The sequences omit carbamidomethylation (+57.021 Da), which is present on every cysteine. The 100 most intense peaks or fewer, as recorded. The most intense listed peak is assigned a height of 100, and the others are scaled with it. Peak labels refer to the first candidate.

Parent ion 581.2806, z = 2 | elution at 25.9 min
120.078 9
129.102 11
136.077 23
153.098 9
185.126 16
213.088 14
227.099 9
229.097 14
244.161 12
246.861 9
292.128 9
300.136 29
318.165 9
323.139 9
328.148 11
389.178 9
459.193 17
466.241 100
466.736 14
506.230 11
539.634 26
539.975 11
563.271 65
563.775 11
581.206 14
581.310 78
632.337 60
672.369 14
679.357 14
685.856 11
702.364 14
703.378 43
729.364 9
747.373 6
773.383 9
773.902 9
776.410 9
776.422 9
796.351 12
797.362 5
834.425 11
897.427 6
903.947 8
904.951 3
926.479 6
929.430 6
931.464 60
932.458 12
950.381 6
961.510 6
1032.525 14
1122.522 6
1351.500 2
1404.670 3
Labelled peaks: y5 632.337; y6 703.378; y7 834.425; y8 931.464; y8^2 466.241; y9 1032.525; b3 328.148; b4 459.193; y1-18 129.102; b2-18 213.088; internal YQ 292.128; internal PMA 300.136; imm Y 136.077
Proposed peptides:
1. [Acetyl]-STPMAPYQPK	secure
Mods: acetylation on the N-terminus
Monoisotopic mass: 1160.5536 Da
Error: -6.0 ppm
Organism: Actinidia chinensis
Order not fixed by the main ion series: P6-K10

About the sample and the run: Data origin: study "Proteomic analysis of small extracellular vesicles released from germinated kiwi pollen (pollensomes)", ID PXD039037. Sample: Actinidia chinensis. Sample conditions: material: extracellular vesicles from pollen; treatment: germinated pollen; medium: germination medium (10% sucrose, boric acid, calcium nitrate). Proteins were cut into peptides with trypsin. Acquisition was done on TripleTOF 6600.